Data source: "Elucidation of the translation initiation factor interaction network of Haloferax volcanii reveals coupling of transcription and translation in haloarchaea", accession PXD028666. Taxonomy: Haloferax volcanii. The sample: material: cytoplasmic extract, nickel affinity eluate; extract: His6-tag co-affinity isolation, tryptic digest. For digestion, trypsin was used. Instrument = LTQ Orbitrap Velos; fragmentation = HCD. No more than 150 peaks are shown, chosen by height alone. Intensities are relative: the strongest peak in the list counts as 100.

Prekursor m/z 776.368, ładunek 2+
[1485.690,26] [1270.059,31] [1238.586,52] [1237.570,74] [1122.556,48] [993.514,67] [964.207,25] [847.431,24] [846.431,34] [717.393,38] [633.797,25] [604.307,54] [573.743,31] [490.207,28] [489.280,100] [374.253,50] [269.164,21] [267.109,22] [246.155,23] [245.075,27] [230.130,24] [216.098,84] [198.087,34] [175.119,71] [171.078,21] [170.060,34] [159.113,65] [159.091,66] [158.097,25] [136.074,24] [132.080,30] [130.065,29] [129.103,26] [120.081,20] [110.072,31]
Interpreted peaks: 489.28 -> y4+ | 216.10 -> b3+ | 1237.57 -> y10+ | 993.51 -> y8+ | 604.31 -> y5+ | 374.25 -> y3+ | 1122.56 -> y9+ | 717.39 -> y6+ | 846.43 -> y7+ | 198.09 -> b3-H2O+ | 129.10 -> y1-H2O+ | 847.43 -> y7+ M+1 | 120.08 -> imm F
Candidate: GASVDEFELDDRAK 99%
Modified residues: none
Elemental formula: C65H102N18O26
Calculated mass: 1550.7213 Da
Matched intensity: 47%
Backbone bonds with an ion: 9 of 13
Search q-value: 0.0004
Taxon: Haloferax volcanii
Neutral mass: 1550.721 Da